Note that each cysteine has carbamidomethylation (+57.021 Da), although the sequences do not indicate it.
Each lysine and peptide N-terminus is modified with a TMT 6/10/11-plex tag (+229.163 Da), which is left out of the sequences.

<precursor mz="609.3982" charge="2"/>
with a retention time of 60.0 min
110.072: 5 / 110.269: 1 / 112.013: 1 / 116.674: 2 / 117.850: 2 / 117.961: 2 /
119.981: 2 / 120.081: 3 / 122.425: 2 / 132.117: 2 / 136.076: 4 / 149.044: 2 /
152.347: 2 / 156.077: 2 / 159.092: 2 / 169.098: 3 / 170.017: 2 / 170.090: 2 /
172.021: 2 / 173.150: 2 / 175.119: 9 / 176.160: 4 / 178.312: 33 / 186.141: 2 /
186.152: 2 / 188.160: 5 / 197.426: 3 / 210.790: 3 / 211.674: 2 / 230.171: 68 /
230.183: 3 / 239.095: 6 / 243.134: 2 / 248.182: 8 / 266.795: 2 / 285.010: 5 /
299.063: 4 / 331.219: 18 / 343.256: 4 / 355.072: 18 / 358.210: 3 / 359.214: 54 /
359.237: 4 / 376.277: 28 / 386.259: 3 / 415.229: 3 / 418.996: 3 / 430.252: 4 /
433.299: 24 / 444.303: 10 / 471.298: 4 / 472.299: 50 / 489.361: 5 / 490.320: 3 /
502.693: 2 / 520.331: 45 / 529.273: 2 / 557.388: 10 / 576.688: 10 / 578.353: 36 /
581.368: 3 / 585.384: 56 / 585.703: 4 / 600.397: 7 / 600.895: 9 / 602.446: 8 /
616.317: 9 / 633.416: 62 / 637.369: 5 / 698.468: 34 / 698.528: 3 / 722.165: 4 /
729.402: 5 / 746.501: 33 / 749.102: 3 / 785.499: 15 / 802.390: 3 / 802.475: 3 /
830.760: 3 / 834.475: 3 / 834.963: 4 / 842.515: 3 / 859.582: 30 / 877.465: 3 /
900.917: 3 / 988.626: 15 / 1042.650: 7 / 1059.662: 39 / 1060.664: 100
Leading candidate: ELLLSGK
Estimated probability: 0.65
Runners-up: ELILSGK, 0.35
These differ only by I and L, which have the same mass.
Measured neutral mass: 1216.782 Da
Fragment ions for the first candidate: intact tag 230.171, y4 633.416, b3 585.384, b1 359.214, b2 472.299, y3 520.331, b4 698.468, y5 746.501, y6 859.582, y1 376.277, y2 433.299, a1 331.219, b5 785.499, a2 444.303, a3 557.388, p-18^2 isotope 600.895, p-18^2 600.397, b6 842.515

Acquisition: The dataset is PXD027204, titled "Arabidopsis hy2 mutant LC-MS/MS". The specimen is from Arabidopsis thaliana. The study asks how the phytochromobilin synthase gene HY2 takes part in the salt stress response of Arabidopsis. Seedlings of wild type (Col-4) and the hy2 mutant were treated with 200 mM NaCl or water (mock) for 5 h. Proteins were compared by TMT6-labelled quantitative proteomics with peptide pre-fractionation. Conditions of this sample: strain: Col-4; material: seedlings; genotype: wild type; medium: half-strength Murashige and Skoog, 1% sucrose, agar; fraction: 5. Enzyme used for proteolysis: trypsin. Recorded with HCD fragmentation (instrument: Orbitrap Fusion Lumos).